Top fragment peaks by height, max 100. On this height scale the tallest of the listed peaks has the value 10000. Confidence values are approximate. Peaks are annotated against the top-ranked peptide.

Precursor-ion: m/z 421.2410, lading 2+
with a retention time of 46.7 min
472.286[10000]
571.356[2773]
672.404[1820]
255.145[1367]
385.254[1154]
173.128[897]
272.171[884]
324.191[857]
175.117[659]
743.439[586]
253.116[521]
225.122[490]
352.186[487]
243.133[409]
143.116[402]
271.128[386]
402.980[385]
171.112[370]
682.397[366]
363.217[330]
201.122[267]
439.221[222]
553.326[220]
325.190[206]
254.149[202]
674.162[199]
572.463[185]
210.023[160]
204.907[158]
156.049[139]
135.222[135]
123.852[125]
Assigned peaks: 175.117: y1, 272.171: y2, 472.286: y4, 571.356: y5, 271.128: b2, 255.145: y2-NH3, 253.116: b2-H2O, 352.186: b3-H2O, 243.133: a2, 173.128: int VT-CO, 201.122: int VT
Candidates, best first:
1. [Acetyl]-LDVVTPR | 95%
Modified residues: acetylation on the N-terminus
Error: -3.6 ppm
Bond coverage: 4 of 6
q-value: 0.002
Neutral mass: 840.467 Da
Stretches of unproven order: L1-D2, V4-T5

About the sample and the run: For digestion, trypsin was used. Measured on LTQ Orbitrap Elite (HCD).